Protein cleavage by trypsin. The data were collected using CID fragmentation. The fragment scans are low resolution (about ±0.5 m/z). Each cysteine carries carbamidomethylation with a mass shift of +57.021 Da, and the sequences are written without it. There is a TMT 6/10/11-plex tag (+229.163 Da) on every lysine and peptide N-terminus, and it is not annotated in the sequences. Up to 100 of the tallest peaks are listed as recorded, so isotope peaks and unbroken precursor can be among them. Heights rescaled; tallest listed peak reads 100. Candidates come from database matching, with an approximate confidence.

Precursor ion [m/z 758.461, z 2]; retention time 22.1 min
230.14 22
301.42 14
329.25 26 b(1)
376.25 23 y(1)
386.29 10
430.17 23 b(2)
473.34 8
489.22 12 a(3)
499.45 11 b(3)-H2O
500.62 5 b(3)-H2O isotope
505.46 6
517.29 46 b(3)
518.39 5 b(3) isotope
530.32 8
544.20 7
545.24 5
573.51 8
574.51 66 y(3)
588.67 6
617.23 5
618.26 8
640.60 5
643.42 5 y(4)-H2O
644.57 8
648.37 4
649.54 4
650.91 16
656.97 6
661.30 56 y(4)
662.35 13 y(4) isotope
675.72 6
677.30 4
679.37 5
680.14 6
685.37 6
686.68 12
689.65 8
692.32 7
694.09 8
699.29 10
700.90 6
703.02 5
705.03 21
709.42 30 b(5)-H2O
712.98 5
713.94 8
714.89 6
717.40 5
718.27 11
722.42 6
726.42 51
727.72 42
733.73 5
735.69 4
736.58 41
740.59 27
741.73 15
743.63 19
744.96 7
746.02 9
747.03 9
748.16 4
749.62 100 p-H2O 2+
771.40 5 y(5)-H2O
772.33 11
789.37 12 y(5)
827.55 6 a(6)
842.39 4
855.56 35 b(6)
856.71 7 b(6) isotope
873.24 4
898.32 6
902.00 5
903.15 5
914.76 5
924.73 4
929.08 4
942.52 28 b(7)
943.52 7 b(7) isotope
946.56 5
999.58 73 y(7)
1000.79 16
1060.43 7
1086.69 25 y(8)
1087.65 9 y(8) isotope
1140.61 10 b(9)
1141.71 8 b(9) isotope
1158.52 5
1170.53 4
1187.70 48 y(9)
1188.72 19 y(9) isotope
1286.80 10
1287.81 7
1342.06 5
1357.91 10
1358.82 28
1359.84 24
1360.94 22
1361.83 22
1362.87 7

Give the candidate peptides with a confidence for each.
{"VTSPLQSPTK": 0.99}

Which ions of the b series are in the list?
b1, b2, b3, b6, b7 and b9.

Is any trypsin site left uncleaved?
Zero missed sites.

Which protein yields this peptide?
Pleckstrin homology domain-containing family A member 7 (PLEKHA7, Q6IQ23), residues 901 to 910.